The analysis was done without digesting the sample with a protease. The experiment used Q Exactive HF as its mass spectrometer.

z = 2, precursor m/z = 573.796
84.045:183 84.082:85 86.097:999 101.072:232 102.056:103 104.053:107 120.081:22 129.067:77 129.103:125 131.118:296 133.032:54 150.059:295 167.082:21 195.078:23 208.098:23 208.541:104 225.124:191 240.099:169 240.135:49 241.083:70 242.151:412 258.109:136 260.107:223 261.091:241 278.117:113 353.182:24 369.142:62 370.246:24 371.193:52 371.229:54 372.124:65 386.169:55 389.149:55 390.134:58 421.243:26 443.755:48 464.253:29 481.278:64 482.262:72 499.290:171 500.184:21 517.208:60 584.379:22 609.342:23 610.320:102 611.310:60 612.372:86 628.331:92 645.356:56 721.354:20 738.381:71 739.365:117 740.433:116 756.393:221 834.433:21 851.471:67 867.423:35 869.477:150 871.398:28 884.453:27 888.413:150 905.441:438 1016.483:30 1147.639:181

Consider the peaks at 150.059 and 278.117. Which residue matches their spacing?
Gap: 128.058 | Match: glutamine (Q) | Residue mass: 128.059

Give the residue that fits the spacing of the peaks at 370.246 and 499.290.
Delta = 129.044; match: glutamate (E) (residue mass 129.043).

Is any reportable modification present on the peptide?
No modifications to list.

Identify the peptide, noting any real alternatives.
LQKELQEQM, 99%

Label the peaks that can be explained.
84.05 [imm(E-H2O)]; 84.08 [imm(K-NH3)]; 86.10 [imm(L/I)]; 101.07 [imm(Q)]; 102.06 [imm(E)]; 104.05 [imm(M)]; 150.06 [y1]; 225.12 [b2-NH3]; 240.10 [int QE-H2O]; 242.15 [b2]; 258.11 [int QE]; 260.11 [y2-H2O]; 261.09 [y2-NH3]; 278.12 [y2]; 353.18 [int ELQ-H2O]; 370.25 [b3]; 371.19 [int ELQ]; 371.23 [int KEL]; 386.17 [int QEQ]; 389.15 [y3-H2O]; 390.13 [y3-NH3]; 481.28 [b4-H2O]; 482.26 [b4-NH3]; 499.29 [b4]; 517.21 [y4-H2O]; 584.38 [a5]; 612.37 [b5]; 740.43 [b6]; 851.47 [b7-H2O]; 869.48 [b7]; 888.41 [y7-NH3]; 905.44 [y7]; 1016.48 [y8-NH3]

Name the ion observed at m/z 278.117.
m/z 278.117 corresponds to y2, i.e. the last 2 residues (QM), charge 1+.

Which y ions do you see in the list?
y1, y2 and y7.

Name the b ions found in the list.
b2, b3, b4, b5, b6 and b7.

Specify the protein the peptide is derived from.
eIF5-mimic protein 2 (BZW1, Q7L1Q6), residues 257 to 265.